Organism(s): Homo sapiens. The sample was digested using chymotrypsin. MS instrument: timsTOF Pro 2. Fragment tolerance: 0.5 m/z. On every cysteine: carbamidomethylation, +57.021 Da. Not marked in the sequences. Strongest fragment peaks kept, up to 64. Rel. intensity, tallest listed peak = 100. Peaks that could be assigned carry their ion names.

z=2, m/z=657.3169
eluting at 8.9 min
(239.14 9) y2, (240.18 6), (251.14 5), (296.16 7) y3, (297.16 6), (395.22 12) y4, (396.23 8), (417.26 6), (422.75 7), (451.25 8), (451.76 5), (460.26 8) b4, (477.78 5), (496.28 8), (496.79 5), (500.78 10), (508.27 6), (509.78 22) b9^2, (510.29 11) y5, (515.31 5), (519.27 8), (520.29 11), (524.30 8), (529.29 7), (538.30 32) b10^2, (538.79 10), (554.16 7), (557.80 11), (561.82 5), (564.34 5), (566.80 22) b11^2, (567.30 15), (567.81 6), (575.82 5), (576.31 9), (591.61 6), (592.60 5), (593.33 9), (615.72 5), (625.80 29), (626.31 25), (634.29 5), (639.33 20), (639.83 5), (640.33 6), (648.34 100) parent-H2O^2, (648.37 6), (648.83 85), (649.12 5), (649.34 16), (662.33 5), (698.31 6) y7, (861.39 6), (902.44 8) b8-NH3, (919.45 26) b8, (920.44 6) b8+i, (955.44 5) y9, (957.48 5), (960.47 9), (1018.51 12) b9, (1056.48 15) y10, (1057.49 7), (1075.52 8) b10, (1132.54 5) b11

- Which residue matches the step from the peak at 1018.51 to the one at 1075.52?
  The spacing comes out at 57.01. That corresponds to glycine (G), residue mass 57.02.

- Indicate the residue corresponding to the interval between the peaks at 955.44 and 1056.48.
  The match is threonine (T): gap 101.04, residue mass 101.05.

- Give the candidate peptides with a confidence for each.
  EKTTRTSDVGGY (confident)

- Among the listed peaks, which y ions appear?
  y2, y3, y4, y5, y7, y9 and y10.

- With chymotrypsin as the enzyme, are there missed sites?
  None present.